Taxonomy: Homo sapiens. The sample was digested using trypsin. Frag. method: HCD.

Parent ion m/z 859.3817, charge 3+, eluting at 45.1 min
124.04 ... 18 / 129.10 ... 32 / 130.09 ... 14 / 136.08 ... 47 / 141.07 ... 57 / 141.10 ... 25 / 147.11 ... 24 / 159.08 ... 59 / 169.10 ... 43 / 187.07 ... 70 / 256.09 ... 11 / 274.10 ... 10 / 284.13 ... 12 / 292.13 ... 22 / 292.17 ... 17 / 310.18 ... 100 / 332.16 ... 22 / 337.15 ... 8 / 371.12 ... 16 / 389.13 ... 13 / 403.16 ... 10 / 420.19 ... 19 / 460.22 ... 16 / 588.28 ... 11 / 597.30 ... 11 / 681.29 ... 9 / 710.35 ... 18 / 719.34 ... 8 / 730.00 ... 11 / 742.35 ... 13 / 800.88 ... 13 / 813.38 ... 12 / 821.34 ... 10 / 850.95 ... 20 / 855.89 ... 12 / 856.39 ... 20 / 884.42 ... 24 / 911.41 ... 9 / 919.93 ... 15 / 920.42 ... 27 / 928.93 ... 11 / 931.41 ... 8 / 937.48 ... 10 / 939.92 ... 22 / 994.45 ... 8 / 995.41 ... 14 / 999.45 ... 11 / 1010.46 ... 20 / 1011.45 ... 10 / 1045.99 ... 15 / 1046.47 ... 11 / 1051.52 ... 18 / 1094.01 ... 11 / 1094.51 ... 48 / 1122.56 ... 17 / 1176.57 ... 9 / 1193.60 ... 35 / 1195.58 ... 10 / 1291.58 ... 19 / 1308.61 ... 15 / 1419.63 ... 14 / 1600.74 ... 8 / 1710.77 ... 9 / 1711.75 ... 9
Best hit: GESDPAYQQYQ(deam)DAANNLREDYK
Assignment confidence: 99%
Modified residues: deamidation on Q11 | Molecular formula: C109H158N30O43 | Error: +5.2 ppm | Share of listed intensity explained: 73% | From protein: Protein disulfide-isomerase A4 (PDIA4, P13667) | Residues: 314-335 | Organism: Homo sapiens
Identified fragments: 129.10 [y1-H2O+]; 130.09 [y1-NH3+]; 136.08 [Y immonium]; 141.10 [PA-CO internal]; 147.11 [y1+]; 159.08 [a2+]; 169.10 [PA internal]; 187.07 [b2+]; 256.09 [b3-H2O+]; 274.10 [b3+]; 284.13 [DPA internal]; 292.13 [YQ internal]; 292.17 [y2-H2O+]; 310.18 [y2+]; 332.16 [PAY internal]; 371.12 [b4-H2O+]; 389.13 [b4+]; 420.19 [YQQ internal]; 460.22 [PAYQ internal]; 588.28 [PAYQQ internal]; 597.30 [y10++]; 710.35 [y5+]; 719.34 [y12++]; 800.88 [y13++]; 855.89 [y14-H2O++]; 856.39 [y14-NH3++]; 919.93 [y15-H2O++]; 920.42 [y15-NH3++]; 928.93 [y15++]; 937.48 [y7+]; 1010.46 [y16++]; 1045.99 [y17++]; 1051.52 [y8+]; 1094.51 [y18++]; 1122.56 [y9+]; 1176.57 [y10-NH3+]; 1193.60 [y10+]; 1308.61 [y11+]; 1600.74 [y13+]; 1710.77 [y14-H2O+]; 1711.75 [y14-NH3+]